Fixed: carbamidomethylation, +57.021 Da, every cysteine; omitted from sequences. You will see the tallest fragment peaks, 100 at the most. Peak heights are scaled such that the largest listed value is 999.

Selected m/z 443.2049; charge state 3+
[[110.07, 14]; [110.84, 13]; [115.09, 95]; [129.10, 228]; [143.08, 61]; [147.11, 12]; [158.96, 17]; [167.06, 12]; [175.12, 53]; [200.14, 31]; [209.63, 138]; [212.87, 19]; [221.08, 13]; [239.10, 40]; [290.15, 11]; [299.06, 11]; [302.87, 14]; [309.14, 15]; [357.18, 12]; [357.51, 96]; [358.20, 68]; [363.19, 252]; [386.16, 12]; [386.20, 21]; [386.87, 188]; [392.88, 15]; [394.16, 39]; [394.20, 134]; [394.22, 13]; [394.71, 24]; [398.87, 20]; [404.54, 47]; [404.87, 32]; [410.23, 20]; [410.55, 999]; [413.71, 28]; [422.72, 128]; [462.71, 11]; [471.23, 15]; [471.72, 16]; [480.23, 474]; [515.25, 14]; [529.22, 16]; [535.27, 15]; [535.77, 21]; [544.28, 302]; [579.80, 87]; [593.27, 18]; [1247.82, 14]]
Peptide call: AAKDEVS[Phospho]ESRR (65%); AAKDEVSES[Phospho]RR (30%)
From protein: Neurofilament light polypeptide (NEFL, P07196); Location: 300-310; Protein's organism: Homo sapiens; Observed mass: 1326.593 Da
Fragment assignments for the leading candidate:
175.12 → y1 +R
209.63 → y3 2+ +SR
529.22 → y8 2+
593.27 → y9 2+ +K
143.08 → b2 +AA
386.20 → b4 +KD
515.25 → b5 +E
358.20 → y6-H3PO4 2+
422.72 → y7-H3PO4 2+
480.23 → y8-H3PO4 2+
544.28 → y9-H3PO4 2+
579.80 → y10-H3PO4 2+
115.09 → a2
410.55 → precursor-H3PO4 3+
200.14 → AK internal

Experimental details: Biological source: Homo sapiens. Postmortem brain regions affected in the limbic stage of Alzheimer's disease (Braak III-IV) were compared with control brains by global proteomics, acetylation stoichiometry and phosphoproteomics. The regions are total hippocampus, CA1, entorhinal cortex and perirhinal cortex. Only 7 runs are deposited here, all from Alzheimer's disease tissue, mostly phosphoproteome runs. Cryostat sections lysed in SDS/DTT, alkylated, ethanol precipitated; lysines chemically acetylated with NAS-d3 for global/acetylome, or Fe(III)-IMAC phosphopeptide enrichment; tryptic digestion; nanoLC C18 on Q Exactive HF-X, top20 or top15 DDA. Sample details: material: brain tissue, entorhinal cortex; clinical group: Alzheimer's disease (Braak stage III-IV); extract: Fe(III)-IMAC phosphopeptide enrichment. enzyme=trypsin. Fragmentation method: HCD.